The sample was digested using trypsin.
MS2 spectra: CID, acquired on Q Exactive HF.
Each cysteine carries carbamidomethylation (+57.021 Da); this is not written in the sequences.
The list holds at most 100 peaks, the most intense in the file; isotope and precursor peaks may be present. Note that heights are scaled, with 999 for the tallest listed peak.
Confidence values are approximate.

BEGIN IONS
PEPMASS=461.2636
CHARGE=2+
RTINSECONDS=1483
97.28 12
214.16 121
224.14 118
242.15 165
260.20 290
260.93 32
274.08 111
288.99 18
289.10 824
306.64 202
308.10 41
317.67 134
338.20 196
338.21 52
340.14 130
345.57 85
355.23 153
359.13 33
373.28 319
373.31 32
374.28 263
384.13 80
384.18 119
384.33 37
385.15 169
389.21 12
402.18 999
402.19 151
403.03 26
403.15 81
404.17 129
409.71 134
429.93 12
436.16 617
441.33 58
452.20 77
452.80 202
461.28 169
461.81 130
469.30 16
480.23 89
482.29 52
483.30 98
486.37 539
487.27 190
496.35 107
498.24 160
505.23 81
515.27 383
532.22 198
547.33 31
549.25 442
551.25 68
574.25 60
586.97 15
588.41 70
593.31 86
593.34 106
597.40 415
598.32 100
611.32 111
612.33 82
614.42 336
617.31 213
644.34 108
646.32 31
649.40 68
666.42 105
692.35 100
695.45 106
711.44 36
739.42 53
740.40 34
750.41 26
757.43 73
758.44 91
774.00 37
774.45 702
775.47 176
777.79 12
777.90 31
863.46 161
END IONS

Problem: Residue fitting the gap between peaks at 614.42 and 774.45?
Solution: For a gap of 160.03, the match is cysteine (C) with carbamidomethylation, with residue mass 160.03.

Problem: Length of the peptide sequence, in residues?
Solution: 7 amino acid residues.

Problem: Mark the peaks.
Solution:
| m/z | ion |
|---|---|
| 260.20 | y2 |
| 373.28 | y3 |
| 486.37 | y4 |
| 614.42 | y5 |
| 774.45 | y6 |
| 308.10 | b2 |
| 436.16 | b3 |
| 549.25 | b4 |
| 597.40 | y5-NH3 |
| 757.43 | y6-NH3 |
| 532.22 | b4-NH3 |
| 355.23 | internal QLI |
| 402.18 | internal CQL |
| 515.27 | internal CQLI |

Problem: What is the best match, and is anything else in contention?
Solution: FCQLILK [0.95]

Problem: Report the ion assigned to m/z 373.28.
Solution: m/z 373.28, ion y3, the last 3 residues (ILK), charge 1+.

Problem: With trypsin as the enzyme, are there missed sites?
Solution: Missed sites: 0.